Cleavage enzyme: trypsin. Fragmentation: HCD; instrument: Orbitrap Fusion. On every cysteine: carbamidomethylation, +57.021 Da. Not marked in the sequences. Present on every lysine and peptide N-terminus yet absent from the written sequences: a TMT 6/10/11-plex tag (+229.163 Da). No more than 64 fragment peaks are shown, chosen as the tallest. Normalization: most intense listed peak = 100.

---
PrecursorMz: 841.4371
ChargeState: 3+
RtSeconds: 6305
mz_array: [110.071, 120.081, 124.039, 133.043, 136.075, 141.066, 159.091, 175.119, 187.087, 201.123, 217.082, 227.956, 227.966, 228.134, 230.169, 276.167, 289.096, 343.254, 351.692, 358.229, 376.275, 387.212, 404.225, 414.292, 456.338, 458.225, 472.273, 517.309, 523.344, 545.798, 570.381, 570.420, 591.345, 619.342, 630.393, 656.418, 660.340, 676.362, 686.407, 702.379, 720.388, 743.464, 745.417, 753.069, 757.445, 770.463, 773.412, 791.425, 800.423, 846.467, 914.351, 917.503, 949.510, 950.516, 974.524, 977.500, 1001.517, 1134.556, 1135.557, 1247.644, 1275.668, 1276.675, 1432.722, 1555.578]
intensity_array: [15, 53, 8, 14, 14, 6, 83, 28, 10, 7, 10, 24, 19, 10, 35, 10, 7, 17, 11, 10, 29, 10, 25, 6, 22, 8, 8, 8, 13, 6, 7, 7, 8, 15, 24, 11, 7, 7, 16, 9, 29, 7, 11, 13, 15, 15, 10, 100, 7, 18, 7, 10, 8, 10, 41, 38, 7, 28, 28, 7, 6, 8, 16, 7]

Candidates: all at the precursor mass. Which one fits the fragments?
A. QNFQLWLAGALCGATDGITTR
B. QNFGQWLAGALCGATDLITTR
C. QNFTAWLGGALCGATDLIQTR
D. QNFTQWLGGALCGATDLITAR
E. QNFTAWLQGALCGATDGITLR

Select C (QNFTAWLGGALCGATDLIQTR). How many b and y ions match? 5 for A, 6 for B, 20 for C, 6 for D and 12 for E.

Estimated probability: 99%
Matched peaks: 120.081 (immonium F) | 133.043 (immonium C(cam)) | 159.091 (immonium W) | 175.119 (y1) | 217.082 (TD internal) | 228.134 (LGG internal) | 230.169 (cleaved tag) | 276.167 (y2) | 289.096 (CGA internal) | 358.229 (b1) | 404.225 (y3) | 472.273 (b2) | 517.309 (y4) | 591.345 (a3) | 619.342 (b3) | 630.393 (y5) | 702.379 (b4-H2O) | 720.388 (b4) | 745.417 (y6) | 773.412 (y15(2+)) | 791.425 (b5) | 846.467 (y7) | 917.503 (y8) | 949.510 (a6) | 974.524 (y9) | 977.500 (b6) | 1134.556 (y10) | 1135.557 (y10 13C) | 1247.644 (y11) | 1275.668 (b10) | 1276.675 (b10 13C) | 1432.722 (y14)